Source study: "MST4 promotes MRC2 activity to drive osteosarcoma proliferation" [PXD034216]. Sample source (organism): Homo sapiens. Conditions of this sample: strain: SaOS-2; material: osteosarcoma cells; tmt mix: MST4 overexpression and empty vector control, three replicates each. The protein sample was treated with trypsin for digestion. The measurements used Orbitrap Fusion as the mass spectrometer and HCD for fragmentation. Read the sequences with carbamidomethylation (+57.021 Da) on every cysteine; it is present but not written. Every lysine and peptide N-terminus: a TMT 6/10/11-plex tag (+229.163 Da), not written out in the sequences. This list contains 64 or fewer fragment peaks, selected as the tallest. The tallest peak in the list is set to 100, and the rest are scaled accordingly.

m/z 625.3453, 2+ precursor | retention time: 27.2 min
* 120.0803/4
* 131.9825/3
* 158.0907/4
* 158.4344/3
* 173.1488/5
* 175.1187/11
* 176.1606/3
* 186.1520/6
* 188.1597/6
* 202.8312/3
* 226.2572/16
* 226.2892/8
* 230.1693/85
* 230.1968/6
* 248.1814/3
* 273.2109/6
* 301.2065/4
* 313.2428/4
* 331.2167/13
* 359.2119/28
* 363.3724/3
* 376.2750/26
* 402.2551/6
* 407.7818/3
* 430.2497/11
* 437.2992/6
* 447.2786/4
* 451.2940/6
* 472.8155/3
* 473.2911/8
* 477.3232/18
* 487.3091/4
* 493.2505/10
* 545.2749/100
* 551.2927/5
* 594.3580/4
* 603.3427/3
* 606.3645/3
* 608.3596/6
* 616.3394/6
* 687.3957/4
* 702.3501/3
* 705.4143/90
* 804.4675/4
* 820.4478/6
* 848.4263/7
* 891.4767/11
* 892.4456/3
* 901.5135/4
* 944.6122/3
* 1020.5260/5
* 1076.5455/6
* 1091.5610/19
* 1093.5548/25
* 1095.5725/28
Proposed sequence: EADPMTK (99%)
Modifications: only the fixed ones
Formula: C48[13C]8H94N10[15N]2O17S
Error: -2.3 ppm
Backbone bonds with an ion: 6 of 6
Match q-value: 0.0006
What each peak is: 545.2749 b3, 705.4143 y4, 230.1693 cleaved tag, 359.2119 b1, 376.2750 y1, 477.3232 y2, 331.2167 a1, 430.2497 b2, 891.4767 y6, 616.3394 parent-18^2, 608.3596 y3, 402.2551 a2, 820.4478 y5, 687.3957 y4-18